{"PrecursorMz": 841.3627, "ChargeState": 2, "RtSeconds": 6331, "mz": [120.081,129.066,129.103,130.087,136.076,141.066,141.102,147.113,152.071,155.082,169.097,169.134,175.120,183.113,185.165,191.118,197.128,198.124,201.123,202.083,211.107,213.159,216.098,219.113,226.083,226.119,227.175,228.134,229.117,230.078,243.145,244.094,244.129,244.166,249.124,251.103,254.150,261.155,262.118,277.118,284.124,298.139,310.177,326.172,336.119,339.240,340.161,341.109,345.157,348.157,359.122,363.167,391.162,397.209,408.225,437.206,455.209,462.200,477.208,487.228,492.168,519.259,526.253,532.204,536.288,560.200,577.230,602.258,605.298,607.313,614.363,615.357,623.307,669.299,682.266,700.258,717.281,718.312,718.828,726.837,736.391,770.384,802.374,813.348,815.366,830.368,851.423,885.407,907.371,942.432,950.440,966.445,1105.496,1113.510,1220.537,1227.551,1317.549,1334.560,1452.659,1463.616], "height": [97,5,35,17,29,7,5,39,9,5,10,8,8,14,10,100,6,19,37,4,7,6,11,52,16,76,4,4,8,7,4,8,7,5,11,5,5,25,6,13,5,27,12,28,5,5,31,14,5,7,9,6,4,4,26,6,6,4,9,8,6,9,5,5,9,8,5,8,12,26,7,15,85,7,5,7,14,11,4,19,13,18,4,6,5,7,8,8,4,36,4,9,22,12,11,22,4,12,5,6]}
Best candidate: AFENDYGDFSQFNK [almost certain, 99%]
Precursor mass error: +3.1 ppm; Bonds covered: 12 of 13; Order not fixed by the main ion series: A1-F2
Peaks accounted for: 191.118 is a2, 120.081 is imm. F, 623.307 is y5, 219.113 is b2, 147.113 is y1, 942.432 is y8, 129.103 is y1-H2O, 136.076 is imm. Y, 408.225 is y3, 261.155 is y2, 1105.496 is y9, 770.384 is y6, 130.087 is y1-NH3, 226.083 is internal EN-H2O, 341.109 is internal END-H2O, 277.118 is internal FE, 1334.560 is y11, 605.298 is y5-H2O, 1220.537 is y10, 216.098 is internal SQ, 249.124 is internal FE-CO, 477.208 is internal SQFN, 359.122 is internal END, 536.288 is y4, 519.259 is y4-NH3, 602.258 is y10-NH3^2, 244.094 is internal EN, 885.407 is y7, 560.200 is b5-NH3, 244.129 is y2-NH3, 230.078 is internal ND, 348.157 is b3, 1463.616 is y12, 363.167 is internal FSQ, 262.118 is internal FN, 577.230 is b5, 345.157 is internal FSQ-H2O, 336.119 is internal DYG, 202.083 is internal ND-CO, 243.145 is y2-H2O, 391.162 is internal FEN, 1317.549 is y11-NH3, 462.200 is b4

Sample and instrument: The study's record names Caenorhabditis elegans and Homo sapiens. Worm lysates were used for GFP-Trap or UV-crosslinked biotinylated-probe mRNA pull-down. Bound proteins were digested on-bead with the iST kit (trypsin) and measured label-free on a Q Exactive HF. Digest: trypsin. MS instrument: Q Exactive HF | fragmentation: HCD.